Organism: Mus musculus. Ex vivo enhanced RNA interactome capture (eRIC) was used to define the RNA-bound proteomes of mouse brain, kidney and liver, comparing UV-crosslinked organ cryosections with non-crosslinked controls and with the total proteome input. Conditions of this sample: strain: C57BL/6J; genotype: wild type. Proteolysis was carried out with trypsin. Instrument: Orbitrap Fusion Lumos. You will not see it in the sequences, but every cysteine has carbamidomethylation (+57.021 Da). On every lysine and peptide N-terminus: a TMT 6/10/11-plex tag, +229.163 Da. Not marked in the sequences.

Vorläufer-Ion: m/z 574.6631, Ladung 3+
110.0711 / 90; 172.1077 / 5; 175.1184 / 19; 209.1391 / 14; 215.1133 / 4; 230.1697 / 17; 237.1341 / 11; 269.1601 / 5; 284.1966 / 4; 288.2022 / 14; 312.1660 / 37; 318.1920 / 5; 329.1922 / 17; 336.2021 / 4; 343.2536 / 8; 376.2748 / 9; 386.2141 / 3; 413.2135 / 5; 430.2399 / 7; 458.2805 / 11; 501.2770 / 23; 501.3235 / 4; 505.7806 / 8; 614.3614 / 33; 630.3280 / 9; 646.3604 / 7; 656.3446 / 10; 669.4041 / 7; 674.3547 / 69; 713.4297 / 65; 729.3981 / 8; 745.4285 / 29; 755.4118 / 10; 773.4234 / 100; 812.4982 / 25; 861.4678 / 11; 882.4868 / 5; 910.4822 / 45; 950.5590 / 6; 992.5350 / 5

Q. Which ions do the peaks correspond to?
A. 175.1184 [y1 +R] | 329.1922 [y3 +PG] | 430.2399 [y4 +T] | 501.2770 [y5 +A] | 614.3614 [y6 +I] | 713.4297 [y7 +V] | 812.4982 [y8 +V] | 343.2536 [b1 +L] | 458.2805 [b2 +D] | 674.3547 [b4 +DT] | 773.4234 [b5 +V] | 910.4822 [b6 +H] | 215.1133 [y2-NH3] | 312.1660 [y3-NH3] | 413.2135 [y4-NH3] | 656.3446 [b4-H2O] | 755.4118 [b5-H2O] | 646.3604 [a4] | 745.4285 [a5] | 882.4868 [a6] | 209.1391 [int. VH-CO] | 237.1341 [int. VH] | 284.1966 [int. VIA] | 336.2021 [int. VHV] | 110.0711 [immonium H] | 230.1697 [tag ion]

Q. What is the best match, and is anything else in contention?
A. LDDTVHVVIATPGR
Conf.: 99%

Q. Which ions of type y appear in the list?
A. y1, y3, y4, y5, y6, y7 and y8.